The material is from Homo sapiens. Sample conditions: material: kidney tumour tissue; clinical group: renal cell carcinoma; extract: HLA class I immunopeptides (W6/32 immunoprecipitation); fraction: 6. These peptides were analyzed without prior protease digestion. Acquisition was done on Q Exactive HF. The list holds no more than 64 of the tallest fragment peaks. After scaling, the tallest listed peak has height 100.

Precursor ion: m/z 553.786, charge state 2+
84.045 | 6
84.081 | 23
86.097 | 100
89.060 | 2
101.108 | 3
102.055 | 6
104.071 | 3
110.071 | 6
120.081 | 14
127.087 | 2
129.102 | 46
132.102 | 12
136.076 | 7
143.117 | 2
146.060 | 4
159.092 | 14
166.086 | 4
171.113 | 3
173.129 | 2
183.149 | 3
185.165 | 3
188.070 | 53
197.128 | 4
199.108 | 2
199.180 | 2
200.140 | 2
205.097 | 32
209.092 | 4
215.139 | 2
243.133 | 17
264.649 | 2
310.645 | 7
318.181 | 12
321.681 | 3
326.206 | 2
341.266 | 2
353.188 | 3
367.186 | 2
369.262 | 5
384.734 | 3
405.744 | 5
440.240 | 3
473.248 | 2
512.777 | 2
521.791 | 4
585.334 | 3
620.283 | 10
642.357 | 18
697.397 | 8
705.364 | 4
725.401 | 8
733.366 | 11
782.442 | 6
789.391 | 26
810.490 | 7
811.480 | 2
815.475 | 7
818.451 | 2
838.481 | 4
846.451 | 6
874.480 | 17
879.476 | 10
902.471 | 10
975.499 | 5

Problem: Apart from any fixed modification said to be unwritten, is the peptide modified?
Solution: Yes. The peptide carries the following: oxidation on M7.

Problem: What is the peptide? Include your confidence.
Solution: RVISEGM(ox)LW, probability 0.99

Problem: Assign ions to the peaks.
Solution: 205.097 [y1]; 318.181 [y2]; 369.262 [b3]; 585.334 [b5]; 642.357 [b6]; 321.681 [b6²⁺]; 789.391 [b7]; 902.471 [b8]; 838.481 [b8-CH4SO]; 341.266 [a3]; 874.480 [a8]; 84.045 [imm E-H2O]; 86.097 [imm L/I]; 102.055 [imm E]; 159.092 [imm W]

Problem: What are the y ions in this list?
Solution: y1 and y2.